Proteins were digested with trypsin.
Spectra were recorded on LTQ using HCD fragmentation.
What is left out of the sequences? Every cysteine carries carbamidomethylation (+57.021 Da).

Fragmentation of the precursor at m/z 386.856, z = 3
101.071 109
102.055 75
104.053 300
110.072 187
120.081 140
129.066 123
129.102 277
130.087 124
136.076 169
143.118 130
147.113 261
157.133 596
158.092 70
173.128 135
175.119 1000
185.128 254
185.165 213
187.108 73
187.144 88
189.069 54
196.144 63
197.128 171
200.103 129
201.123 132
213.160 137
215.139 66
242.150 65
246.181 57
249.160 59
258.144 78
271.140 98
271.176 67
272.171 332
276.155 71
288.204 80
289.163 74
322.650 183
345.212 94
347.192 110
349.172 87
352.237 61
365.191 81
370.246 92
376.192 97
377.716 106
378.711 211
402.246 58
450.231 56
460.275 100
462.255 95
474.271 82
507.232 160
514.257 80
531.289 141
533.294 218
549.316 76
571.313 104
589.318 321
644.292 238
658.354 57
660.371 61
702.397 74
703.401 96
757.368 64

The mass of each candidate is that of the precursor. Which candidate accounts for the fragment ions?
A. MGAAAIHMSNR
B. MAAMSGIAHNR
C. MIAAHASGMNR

Answer: A, MGAAAIHMSNR. Matches (b and y ions) = 10 for A, 3 for B and 3 for C.

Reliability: 99%
Assignments: {"175.119": "y1", "289.163": "y2", "376.192": "y3", "507.232": "y4", "644.292": "y5", "322.650": "y5^2", "757.368": "y6", "450.231": "y8^2", "514.257": "y10^2", "189.069": "b2", "158.092": "y1-NH3", "200.103": "int. GAA", "271.140": "int. GAAA", "104.053": "imm(M)", "110.072": "imm(H)"}